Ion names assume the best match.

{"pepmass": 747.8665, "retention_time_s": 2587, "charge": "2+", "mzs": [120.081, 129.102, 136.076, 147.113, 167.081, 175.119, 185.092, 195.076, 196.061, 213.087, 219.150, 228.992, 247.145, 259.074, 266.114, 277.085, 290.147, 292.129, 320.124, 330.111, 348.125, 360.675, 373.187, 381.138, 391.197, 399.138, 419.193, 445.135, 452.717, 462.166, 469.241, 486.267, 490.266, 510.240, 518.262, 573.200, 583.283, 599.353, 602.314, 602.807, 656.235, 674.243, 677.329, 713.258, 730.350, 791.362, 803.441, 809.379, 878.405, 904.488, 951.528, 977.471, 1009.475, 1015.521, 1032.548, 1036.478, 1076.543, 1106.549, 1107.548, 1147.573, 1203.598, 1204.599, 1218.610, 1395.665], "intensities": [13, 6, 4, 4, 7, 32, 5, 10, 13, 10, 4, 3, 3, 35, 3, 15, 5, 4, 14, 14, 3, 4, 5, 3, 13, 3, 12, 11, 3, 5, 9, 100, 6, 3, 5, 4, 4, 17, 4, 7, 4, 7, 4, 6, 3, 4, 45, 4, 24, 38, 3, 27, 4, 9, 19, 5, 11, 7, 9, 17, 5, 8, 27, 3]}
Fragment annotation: 147.113 (y1+) | 677.329 (y5+) | 878.405 (y7+) | 977.471 (y8+) | 1076.543 (y9+) | 1395.665 (y12+) | 419.193 (b4+) | 518.262 (b5+) | 129.102 (y1-H2O+) | 391.197 (a4+) | 490.266 (a5+) | 120.081 (imm F)
Interpretation: VN(deam)GFVVSNC(cam)EQLK
Estimated probability: 98%
Runners-up: none in contention
Modifications: deamidation on N2 and carbamidomethylation on C9 | Molecular formula: C64H103N17O22S | Calculated monoisotopic mass: 1493.7184 Da | Error: +0.0 ppm | Share of listed intensity explained: 18% | Backbone bonds with an ion: 6 of 12 | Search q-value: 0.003 | Observed mass: 1493.718 Da

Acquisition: The sample: organism: Metallosphaera javensis; material: whole cells; treatment: none (host monoculture). The protein sample was treated with trypsin for digestion. For these measurements the instrument was Orbitrap Exploris 480 and fragmentation was done by HCD.